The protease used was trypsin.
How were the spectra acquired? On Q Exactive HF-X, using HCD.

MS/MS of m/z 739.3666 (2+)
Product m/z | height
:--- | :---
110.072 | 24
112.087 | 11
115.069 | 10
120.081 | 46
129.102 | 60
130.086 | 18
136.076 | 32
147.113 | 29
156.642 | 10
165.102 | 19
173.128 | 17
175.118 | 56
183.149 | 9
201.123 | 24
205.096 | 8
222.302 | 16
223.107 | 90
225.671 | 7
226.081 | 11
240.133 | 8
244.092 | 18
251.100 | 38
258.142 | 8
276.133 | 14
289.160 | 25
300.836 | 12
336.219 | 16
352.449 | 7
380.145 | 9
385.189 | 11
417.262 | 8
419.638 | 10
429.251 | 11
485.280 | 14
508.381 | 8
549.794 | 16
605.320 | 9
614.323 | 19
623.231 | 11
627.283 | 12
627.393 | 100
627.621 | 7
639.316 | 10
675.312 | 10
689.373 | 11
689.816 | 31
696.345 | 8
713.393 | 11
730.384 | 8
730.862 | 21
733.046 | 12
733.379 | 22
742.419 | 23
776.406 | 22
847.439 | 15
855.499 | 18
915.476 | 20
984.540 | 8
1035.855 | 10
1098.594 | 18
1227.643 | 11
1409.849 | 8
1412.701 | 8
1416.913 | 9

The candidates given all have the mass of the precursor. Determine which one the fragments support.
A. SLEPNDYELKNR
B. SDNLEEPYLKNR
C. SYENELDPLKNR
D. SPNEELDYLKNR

SYENELDPLKNR, option C. The b and y ions that match come to 5 for A, 3 for B, 14 for C and 3 for D.

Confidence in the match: 0.99
Marked peaks: 112.087: R-NH3 immonium, 136.076: Y immonium, 175.118: y1, 223.107: a2, 226.081: int(EN-H2O), 244.092: int(EN), 251.100: b2, 289.160: y2, 380.145: b3, 417.262: y3, 549.794: y9++, 605.320: y10-H2O++, 614.323: y10++, 623.231: b5, 627.393: y5, 730.862: p-NH3++, 742.419: y6, 855.499: y7, 984.540: y8, 1098.594: y9, 1227.643: y10